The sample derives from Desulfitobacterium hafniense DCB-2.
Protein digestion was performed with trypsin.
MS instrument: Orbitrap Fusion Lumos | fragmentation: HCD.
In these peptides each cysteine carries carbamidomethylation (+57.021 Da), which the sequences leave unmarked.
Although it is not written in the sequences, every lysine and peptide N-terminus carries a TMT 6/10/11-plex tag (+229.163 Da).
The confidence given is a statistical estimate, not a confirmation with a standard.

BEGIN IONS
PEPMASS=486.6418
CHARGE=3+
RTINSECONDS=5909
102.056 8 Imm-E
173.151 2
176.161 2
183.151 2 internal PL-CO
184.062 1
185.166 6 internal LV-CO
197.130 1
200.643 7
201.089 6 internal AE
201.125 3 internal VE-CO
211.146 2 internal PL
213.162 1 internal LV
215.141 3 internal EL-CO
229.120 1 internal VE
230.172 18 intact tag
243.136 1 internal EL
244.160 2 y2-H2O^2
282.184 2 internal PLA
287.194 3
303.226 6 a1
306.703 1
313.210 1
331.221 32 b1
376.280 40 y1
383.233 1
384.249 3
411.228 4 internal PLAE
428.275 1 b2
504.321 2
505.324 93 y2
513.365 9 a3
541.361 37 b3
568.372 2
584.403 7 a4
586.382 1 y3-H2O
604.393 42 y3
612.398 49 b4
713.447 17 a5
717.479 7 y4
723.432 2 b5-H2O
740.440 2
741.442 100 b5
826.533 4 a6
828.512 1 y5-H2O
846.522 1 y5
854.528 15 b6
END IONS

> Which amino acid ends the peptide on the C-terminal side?
Lysine (K).

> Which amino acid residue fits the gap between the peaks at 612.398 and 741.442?
The residue mass of glutamate (E) is 129.043, which matches the gap of 129.044.

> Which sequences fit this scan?
TPLAELVEK [0.99]